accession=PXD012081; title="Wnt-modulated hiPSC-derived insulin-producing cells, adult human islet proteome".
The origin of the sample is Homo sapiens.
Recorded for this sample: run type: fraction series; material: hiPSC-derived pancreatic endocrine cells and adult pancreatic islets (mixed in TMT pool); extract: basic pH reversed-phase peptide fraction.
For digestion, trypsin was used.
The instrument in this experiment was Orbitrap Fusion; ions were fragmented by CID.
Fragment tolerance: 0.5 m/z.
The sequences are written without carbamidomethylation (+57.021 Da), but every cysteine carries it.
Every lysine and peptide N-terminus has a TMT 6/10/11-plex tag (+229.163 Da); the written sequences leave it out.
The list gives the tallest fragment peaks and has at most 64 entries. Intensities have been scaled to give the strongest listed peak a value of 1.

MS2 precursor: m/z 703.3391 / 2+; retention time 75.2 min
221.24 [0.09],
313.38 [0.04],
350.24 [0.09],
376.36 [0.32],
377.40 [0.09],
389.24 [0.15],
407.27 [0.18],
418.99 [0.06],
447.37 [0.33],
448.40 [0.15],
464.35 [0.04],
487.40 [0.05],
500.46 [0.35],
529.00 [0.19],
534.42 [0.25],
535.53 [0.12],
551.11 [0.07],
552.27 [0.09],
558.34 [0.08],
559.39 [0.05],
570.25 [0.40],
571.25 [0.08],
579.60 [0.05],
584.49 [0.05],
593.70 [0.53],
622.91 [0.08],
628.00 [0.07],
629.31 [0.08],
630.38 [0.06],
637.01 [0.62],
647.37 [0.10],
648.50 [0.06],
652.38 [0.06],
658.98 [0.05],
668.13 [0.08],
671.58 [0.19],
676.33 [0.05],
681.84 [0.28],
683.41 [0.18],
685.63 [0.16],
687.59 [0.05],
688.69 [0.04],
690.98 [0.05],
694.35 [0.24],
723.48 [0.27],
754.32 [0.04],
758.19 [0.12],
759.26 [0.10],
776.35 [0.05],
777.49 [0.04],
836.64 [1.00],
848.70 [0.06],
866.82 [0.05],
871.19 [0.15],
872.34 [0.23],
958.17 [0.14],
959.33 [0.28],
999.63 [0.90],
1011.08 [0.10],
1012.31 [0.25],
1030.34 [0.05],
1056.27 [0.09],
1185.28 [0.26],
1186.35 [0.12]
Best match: SFSTALYGESD
Chance of being right: 99%
Modified residues: only the fixed ones; Chemical formula: C59[13C]4H93N12[15N]O23; Matched intensity: 36%; Bond coverage: 7 of 10; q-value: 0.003; Precursor neutral mass: 1404.664 Da; Peptide ends: one end was not made by the enzyme
Fragment annotation: y2 221.24, y3 350.24, y4 407.27, y5 570.25, y6 683.41, y7 754.32, b2 464.35, b4 652.38, b5 723.48, b6 836.64, b7 999.63, y4-H2O 389.24, y5-H2O 552.27, p-H2O(2+) 694.35, y5+i 571.25